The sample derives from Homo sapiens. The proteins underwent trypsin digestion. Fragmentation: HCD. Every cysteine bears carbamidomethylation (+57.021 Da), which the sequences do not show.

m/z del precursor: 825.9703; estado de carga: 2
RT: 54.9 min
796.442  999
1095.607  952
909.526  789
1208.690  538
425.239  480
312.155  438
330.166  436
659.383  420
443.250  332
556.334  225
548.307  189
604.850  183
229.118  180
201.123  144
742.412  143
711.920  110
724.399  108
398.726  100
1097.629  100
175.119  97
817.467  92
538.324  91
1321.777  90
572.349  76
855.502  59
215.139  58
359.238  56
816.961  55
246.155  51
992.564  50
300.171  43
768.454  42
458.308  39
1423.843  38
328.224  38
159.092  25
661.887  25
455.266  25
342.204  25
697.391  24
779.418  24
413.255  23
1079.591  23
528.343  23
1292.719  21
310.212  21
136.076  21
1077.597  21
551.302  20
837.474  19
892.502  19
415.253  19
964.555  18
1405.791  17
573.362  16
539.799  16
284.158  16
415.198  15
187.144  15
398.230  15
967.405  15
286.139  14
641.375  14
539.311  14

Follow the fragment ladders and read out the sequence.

Since the precursor at m/z 825.9703 has charge 2+, its neutral mass is 1649.926 Da.

y series from the C-terminal end, starting value H2O + H+ (19.018):
y1 175.119: +156.101 = R
y2 246.155: +71.036 = A
y3 359.238: +113.083 = L/I
y4 458.308: +99.070 = V
y5 572.349: +114.041 = N
y6 659.383: +87.034 = S
y7 796.442: +137.059 = H
y8 909.526: +113.084 = L/I
y9 1095.607: +186.081 = W
y10 1208.690: +113.083 = L/I
y11 1321.777: +113.087 = L/I
Gap between the last y ion and the whole peptide (MH+): 329.16 = an open gap

b series, N-terminal residue first, counted from a proton (1.007):
b2 229.118: +228.111 = maybe D + L/I, or E + V, or M + P; order not shown
b3 330.166: +101.048 = T
b4 443.250: +113.084 = L/I
b5 556.334: +113.084 = L/I
b6 742.412: +186.078 = W
b7 855.502: +113.090 = L/I
b8 992.564: +137.062 = H
b9 1079.591: +87.027 = S
b ion 1405.791: +326.200 = an open gap
What is left from the last b ion to MH+ less water: 227.13 = maybe A + R, or L/I + N, or Q + V; order not shown

That gives <228.111>TLLWLHSNVLAR; these steps do not settle the rest. L = Leu or Ile.

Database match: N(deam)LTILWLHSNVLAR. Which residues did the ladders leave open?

N(deam)L accounts for the 228.111 gap (calc. 228.111).
The whole peptide comes to 1649.925 Da, against 1649.926 measured.

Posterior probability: 0.99
Fragment assignments:
175.119,y1
246.155,y2
359.238,y3
458.308,y4
572.349,y5
659.383,y6
796.442,y7
398.726,y7^2
909.526,y8
455.266,y8^2
1095.607,y9
548.307,y9^2
1208.690,y10
604.850,y10^2
1321.777,y11
711.920,y12^2
768.454,y13^2
229.118,b2
330.166,b3
443.250,b4
556.334,b5
742.412,b6
855.502,b7
992.564,b8
1079.591,b9
1405.791,b12
641.375,y6-H2O
779.418,y7-NH3
892.502,y8-NH3
1077.597,y9-H2O
539.799,y9-NH3^2
312.155,b3-H2O
425.239,b4-H2O
538.324,b5-H2O
539.311,b5-NH3
724.399,b6-H2O
837.474,b7-H2O
201.123,a2
415.253,a4
528.343,a5
964.555,a8
816.961,prec-H2O^2
817.467,prec-NH3^2
187.144,int. LT-CO
215.139,int. LT
300.171,int. LW
310.212,int. LTI-H2O
328.224,int. LTI
413.255,int. ILW
159.092,imm W